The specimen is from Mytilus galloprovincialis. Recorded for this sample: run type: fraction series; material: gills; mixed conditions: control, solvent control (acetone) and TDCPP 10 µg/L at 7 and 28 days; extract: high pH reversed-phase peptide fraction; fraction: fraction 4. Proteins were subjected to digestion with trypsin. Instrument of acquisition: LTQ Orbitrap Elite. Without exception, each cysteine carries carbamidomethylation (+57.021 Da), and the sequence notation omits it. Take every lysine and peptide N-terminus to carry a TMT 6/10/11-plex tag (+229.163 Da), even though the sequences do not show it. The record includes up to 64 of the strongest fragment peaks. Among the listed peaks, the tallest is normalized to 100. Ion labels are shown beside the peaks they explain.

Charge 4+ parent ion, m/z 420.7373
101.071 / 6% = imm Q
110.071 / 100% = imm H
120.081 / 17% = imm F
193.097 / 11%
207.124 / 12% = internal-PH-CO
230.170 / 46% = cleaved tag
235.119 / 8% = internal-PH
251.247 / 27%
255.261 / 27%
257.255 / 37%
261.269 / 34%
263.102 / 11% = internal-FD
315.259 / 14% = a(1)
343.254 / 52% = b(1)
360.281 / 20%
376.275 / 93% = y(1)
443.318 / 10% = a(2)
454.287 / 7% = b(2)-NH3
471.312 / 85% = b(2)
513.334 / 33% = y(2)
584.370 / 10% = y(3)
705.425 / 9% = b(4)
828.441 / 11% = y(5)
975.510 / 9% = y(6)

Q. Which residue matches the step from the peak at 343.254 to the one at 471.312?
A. It works out to 128.058, which fits glutamine (Q) (residue mass 128.059).

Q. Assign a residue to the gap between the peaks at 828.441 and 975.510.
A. Difference 147.069, in line with phenylalanine (F) (residue mass 147.068).

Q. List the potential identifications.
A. LQPHFDEAHK (99%)

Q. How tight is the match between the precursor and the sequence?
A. Theoretical m/z = 420.7372, thus error = +0.2 ppm.

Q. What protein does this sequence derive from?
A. Glutathione S-transferase (MGAL_10B053610, A0A8B6ELX0), residues 204 to 213.